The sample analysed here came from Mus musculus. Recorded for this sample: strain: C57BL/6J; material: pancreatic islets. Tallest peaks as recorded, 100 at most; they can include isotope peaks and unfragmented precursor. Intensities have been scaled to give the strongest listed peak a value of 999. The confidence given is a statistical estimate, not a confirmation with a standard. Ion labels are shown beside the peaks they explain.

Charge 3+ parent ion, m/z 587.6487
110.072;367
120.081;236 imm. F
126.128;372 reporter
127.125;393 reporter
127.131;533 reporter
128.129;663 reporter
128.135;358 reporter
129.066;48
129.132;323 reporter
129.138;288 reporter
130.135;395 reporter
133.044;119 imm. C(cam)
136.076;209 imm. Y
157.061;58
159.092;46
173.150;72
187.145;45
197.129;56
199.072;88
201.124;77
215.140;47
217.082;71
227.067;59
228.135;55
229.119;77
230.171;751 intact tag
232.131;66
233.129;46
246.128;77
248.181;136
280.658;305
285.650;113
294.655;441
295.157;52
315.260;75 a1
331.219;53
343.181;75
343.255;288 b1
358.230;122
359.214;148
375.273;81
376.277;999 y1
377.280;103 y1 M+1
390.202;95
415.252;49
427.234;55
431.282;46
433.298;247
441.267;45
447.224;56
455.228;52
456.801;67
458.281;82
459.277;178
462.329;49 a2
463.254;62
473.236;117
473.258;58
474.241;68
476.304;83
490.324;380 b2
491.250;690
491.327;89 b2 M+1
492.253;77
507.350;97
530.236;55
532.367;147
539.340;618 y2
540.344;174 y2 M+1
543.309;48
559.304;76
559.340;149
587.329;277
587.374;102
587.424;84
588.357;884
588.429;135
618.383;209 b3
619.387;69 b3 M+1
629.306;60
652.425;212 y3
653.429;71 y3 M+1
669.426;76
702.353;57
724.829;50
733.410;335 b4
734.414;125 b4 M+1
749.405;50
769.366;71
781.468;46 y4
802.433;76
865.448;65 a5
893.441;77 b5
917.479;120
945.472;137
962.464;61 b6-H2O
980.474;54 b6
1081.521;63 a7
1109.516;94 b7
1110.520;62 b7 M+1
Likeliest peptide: [+229.1629]-LFQN[+0.9840]C[+57.0215]SELYK[+229.1629]
Match confidence: 99%
Mods: a TMT 6/10/11-plex tag on the N-terminus, deamidation on N4, carbamidomethylation on C5 and a TMT 6/10/11-plex tag on K10
Formula: C74[13C]8H127N15[15N]2O23S
Matched intensity: 54%
Precursor neutral mass: 1759.924 Da
Order not fixed by the main ion series: none